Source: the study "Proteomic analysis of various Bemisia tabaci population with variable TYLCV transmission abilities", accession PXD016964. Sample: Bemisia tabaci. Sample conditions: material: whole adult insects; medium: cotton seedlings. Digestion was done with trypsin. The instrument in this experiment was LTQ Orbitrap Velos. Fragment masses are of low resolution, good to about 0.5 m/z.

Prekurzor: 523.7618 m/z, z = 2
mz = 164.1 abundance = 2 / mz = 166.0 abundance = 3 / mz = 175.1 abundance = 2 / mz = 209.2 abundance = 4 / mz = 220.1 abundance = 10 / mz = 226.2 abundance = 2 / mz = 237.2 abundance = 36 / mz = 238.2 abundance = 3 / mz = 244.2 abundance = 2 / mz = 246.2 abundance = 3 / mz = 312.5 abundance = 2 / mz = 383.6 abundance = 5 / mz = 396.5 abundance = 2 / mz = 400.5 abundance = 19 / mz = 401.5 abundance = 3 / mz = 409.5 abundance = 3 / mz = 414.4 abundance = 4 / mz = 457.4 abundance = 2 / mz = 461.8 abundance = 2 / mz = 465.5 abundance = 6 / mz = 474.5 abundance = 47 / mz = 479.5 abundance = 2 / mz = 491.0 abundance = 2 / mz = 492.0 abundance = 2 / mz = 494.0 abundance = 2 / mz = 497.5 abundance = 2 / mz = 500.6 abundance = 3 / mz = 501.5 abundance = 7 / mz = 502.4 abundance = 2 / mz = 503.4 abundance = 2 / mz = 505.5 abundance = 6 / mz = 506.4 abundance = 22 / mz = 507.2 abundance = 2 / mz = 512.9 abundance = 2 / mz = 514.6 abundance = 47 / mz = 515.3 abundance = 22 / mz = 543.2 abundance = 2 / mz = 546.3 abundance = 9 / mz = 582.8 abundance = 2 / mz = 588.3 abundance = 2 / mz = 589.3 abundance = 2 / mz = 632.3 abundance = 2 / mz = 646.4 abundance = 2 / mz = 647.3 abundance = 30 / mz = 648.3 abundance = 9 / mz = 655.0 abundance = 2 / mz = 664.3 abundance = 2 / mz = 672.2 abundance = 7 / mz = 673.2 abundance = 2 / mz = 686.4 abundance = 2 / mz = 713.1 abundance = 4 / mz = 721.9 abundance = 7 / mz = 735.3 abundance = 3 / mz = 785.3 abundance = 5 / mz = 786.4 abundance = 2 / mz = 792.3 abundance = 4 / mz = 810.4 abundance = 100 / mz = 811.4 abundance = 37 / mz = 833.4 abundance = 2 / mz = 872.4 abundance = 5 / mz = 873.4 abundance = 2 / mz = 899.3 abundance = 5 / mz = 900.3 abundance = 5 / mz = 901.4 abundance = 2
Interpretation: VHYTYAHR (0.99)
Mods: none
Chemical formula: C48H67N15O12
Precursor mass error: -0.3 ppm
Intensity explained: 69%
Cleavages seen: 7 of 7
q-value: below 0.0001
Order not fixed by the main ion series: none
Assigned peaks:
mz = 164.1 abundance = 2 annotation = ? / mz = 166.0 abundance = 3 annotation = ? / mz = 175.1 abundance = 2 annotation = ? / mz = 209.2 abundance = 4 annotation = a2 / mz = 220.1 abundance = 10 annotation = b2-NH3 / mz = 226.2 abundance = 2 annotation = ? / mz = 237.2 abundance = 36 annotation = b2 / mz = 238.2 abundance = 3 annotation = ? / mz = 244.2 abundance = 2 annotation = ? / mz = 246.2 abundance = 3 annotation = ? / mz = 312.5 abundance = 2 annotation = ? / mz = 383.6 abundance = 5 annotation = ? / mz = 396.5 abundance = 2 annotation = ? / mz = 400.5 abundance = 19 annotation = b3 / mz = 401.5 abundance = 3 annotation = b3 M+1 / mz = 409.5 abundance = 3 annotation = ? / mz = 414.4 abundance = 4 annotation = ? / mz = 457.4 abundance = 2 annotation = ? / mz = 461.8 abundance = 2 annotation = ? / mz = 465.5 abundance = 6 annotation = ? / mz = 474.5 abundance = 47 annotation = y7^2+ / mz = 479.5 abundance = 2 annotation = ? / mz = 491.0 abundance = 2 annotation = ? / mz = 492.0 abundance = 2 annotation = ? / mz = 494.0 abundance = 2 annotation = ? / mz = 497.5 abundance = 2 annotation = ? / mz = 500.6 abundance = 3 annotation = ? / mz = 501.5 abundance = 7 annotation = b4 / mz = 502.4 abundance = 2 annotation = b4 M+1 / mz = 503.4 abundance = 2 annotation = ? / mz = 505.5 abundance = 6 annotation = ? / mz = 506.4 abundance = 22 annotation = ? / mz = 507.2 abundance = 2 annotation = ? / mz = 512.9 abundance = 2 annotation = ? / mz = 514.6 abundance = 47 annotation = prec-H2O^2+ / mz = 515.3 abundance = 22 annotation = ? / mz = 543.2 abundance = 2 annotation = ? / mz = 546.3 abundance = 9 annotation = y4 / mz = 582.8 abundance = 2 annotation = ? / mz = 588.3 abundance = 2 annotation = ? / mz = 589.3 abundance = 2 annotation = ? / mz = 632.3 abundance = 2 annotation = ? / mz = 646.4 abundance = 2 annotation = b5-H2O / mz = 647.3 abundance = 30 annotation = y5 / mz = 648.3 abundance = 9 annotation = y5 M+1 / mz = 655.0 abundance = 2 annotation = ? / mz = 664.3 abundance = 2 annotation = b5 / mz = 672.2 abundance = 7 annotation = ? / mz = 673.2 abundance = 2 annotation = ? / mz = 686.4 abundance = 2 annotation = ? / mz = 713.1 abundance = 4 annotation = ? / mz = 721.9 abundance = 7 annotation = ? / mz = 735.3 abundance = 3 annotation = b6 / mz = 785.3 abundance = 5 annotation = ? / mz = 786.4 abundance = 2 annotation = ? / mz = 792.3 abundance = 4 annotation = y6-H2O / mz = 810.4 abundance = 100 annotation = y6 / mz = 811.4 abundance = 37 annotation = y6 M+1 / mz = 833.4 abundance = 2 annotation = ? / mz = 872.4 abundance = 5 annotation = b7 / mz = 873.4 abundance = 2 annotation = b7 M+1 / mz = 899.3 abundance = 5 annotation = ? / mz = 900.3 abundance = 5 annotation = ? / mz = 901.4 abundance = 2 annotation = ?